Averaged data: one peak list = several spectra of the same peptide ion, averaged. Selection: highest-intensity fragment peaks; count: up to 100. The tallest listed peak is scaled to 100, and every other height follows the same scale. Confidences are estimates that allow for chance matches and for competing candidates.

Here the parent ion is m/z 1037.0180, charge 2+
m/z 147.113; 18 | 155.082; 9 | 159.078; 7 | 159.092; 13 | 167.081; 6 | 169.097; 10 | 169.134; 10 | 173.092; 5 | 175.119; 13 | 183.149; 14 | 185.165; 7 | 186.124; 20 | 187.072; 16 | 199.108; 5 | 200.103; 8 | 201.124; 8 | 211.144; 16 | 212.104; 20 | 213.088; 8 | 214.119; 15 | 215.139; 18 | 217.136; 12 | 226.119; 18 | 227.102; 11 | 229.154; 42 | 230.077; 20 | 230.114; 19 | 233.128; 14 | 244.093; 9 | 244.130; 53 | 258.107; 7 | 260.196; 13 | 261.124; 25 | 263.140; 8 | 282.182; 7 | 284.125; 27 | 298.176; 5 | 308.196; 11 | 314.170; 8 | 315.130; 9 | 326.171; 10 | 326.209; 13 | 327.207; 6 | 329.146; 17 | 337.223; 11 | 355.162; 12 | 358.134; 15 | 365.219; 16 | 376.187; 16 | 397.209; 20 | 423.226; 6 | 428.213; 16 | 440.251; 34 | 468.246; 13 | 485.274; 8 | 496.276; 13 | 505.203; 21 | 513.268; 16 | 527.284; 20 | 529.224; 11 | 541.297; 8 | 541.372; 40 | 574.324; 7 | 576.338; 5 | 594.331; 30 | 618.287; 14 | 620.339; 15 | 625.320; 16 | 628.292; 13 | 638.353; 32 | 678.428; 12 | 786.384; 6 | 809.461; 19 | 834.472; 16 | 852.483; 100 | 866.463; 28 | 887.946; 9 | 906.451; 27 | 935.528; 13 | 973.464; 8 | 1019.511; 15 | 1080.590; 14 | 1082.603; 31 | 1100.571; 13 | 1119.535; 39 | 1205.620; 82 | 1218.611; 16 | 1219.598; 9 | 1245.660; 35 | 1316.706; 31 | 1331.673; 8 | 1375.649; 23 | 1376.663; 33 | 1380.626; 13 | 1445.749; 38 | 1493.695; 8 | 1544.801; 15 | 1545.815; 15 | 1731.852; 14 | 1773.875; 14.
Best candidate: DAIN[Deamidated]NVEAYFEQHPALLK [tentative]; else DAINN[Deamidated]VEAYFEQHPALLK [tentative]
From protein: Low-affinity inorganic phosphate transporter PitA (pitA, P0AFJ7) | Position in protein: 265-282 | Organism: Escherichia coli
Peak identities, assuming the first: y1 at 147.113, a2 at 159.078, b2 at 187.072, y2 at 260.196, b5 at 529.224, y5 at 541.372, b6 at 628.292, y6 at 678.428, y8 at 935.528, y9 at 1082.603, y10 at 1245.660, y11 at 1316.706, y12 at 1445.749, y13 at 1544.801, y13 M+1 at 1545.815, y15 at 1773.875

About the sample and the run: Sample origin: Escherichia coli. The fragmentation method was HCD.